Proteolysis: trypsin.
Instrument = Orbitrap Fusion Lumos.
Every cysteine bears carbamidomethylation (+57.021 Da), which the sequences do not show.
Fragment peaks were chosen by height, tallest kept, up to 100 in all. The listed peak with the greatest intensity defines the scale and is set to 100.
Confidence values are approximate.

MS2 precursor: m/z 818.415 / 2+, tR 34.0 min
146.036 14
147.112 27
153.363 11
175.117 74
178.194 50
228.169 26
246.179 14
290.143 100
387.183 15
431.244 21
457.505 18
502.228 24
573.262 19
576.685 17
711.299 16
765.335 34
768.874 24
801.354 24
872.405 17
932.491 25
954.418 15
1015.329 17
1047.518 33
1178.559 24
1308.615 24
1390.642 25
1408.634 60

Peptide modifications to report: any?
No modification to report.

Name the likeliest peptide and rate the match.
* VKTEMDSETLQQVK 0.99

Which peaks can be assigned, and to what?
y1 147.11
y2 246.18
y8 932.49
y9 1047.52
y10 1178.56
y12 1408.63
y13^2 768.87
b2 228.17
b12 1390.64

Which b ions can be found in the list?
b2 and b12.

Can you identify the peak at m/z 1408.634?
Peak m/z 1408.634 -> y12: the last 12 residues (TEMDSETLQQVK), charge 1+.

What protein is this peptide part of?
Anion exchange transporter (SLC26A7, Q8TE54), residues 490 to 503.

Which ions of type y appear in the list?
y1, y2, y8, y9, y10, y12 and y13.